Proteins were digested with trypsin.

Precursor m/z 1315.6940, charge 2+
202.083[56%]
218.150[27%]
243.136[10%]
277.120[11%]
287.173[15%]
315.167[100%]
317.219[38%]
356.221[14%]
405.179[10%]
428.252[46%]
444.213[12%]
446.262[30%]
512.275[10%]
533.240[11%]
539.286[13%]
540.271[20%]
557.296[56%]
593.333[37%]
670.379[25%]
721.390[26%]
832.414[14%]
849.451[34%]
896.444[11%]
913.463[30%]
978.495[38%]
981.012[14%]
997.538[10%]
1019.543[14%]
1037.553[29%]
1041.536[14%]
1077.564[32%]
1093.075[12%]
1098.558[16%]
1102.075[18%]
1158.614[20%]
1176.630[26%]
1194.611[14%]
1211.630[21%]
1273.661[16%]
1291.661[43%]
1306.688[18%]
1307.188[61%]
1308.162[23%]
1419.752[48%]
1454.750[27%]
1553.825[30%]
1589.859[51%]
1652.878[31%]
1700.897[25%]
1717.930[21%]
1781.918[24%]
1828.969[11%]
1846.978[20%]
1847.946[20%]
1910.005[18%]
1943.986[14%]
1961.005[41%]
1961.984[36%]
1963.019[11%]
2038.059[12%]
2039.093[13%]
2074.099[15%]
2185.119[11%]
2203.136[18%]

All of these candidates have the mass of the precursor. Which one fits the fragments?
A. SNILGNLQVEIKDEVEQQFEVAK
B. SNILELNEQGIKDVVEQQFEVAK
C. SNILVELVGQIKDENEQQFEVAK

B.

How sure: firm
Marked peaks:
- 202.083: b2
- 218.150: y2
- 243.136: int(LE)
- 277.120: int(FE)
- 287.173: a3
- 315.167: b3
- 317.219: y3
- 356.221: int(ILE)
- 405.179: int(QFE)
- 428.252: b4
- 446.262: y4
- 533.240: int(EQQF)
- 539.286: b5-H2O
- 540.271: b5-NH3
- 557.296: b5
- 593.333: y5
- 670.379: b6
- 721.390: y6
- 832.414: y7-NH3
- 849.451: y7
- 896.444: b8-NH3
- 913.463: b8
- 978.495: y8
- 981.012: y17++
- 1019.543: b18++
- 1037.553: y18++
- 1041.536: b9
- 1077.564: y9
- 1093.075: b19++
- 1098.558: b10
- 1102.075: y19++
- 1158.614: y20++
- 1176.630: y10
- 1194.611: b11-NH3
- 1211.630: b11
- 1273.661: y11-H2O
- 1291.661: y11
- 1306.688: parent-H2O++
- 1307.188: parent-NH3++
- 1419.752: y12
- 1454.750: b13
- 1553.825: b14
- 1589.859: y14
- 1652.878: b15
- 1700.897: y15-NH3
- 1717.930: y15
- 1781.918: b16
- 1828.969: y16-H2O
- 1846.978: y16
- 1910.005: b17
- 1943.986: y17-NH3
- 1961.005: y17
- 2038.059: b18
- 2074.099: y18
- 2185.119: b19
- 2203.136: y19